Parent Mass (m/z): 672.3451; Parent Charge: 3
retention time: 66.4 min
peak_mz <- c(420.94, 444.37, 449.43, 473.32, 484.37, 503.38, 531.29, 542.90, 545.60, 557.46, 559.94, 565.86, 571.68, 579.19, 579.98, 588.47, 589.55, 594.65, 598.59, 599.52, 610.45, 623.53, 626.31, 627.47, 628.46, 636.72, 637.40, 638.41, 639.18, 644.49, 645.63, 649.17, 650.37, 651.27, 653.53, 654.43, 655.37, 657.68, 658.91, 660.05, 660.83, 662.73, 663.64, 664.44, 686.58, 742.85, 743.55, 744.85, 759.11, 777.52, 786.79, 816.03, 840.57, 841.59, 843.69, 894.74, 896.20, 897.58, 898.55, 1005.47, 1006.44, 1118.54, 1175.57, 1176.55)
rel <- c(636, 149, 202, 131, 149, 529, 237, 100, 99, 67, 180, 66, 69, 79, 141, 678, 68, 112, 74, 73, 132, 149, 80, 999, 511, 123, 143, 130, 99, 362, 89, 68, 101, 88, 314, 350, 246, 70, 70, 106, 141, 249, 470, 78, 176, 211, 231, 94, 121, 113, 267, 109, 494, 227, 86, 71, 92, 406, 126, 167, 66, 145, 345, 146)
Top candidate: (cam)-VNAGHEPGADLGPVISPEAK, less likely
Observed mass: 2014.013 Da
Marked peaks: y4 at 444.37, y5 +S at 531.29, y6 +I at 644.49, y7 +V at 743.55, y8 +P at 840.57, y8++ at 420.94, y9 +G at 897.58, y9++ at 449.43, y13++ at 627.47, b10 at 1005.47, b10++ at 503.38, b11 +L at 1118.54, b11++ at 559.94, b12 +G at 1175.57, b12++ at 588.47, b13++ +P at 636.72, b14++ +V at 686.58, b15++ +I at 742.85, b16++ +S at 786.79, b16-H2O++ at 777.52, y6 iso1 at 645.63, y8 iso1 at 841.59, y9 iso1 at 898.55, b10 iso1 at 1006.44, b12 iso1 at 1176.55

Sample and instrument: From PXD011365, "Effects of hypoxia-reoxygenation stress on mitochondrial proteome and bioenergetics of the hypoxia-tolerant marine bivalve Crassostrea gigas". The sample was prepared from Magallana gigas. Sample conditions: material: gill mitochondria; extract: phosphoprotein-enriched mitochondrial proteins. Digestion was done with trypsin. Fragmentation type: CID. Fragment tolerance: 0.5 m/z.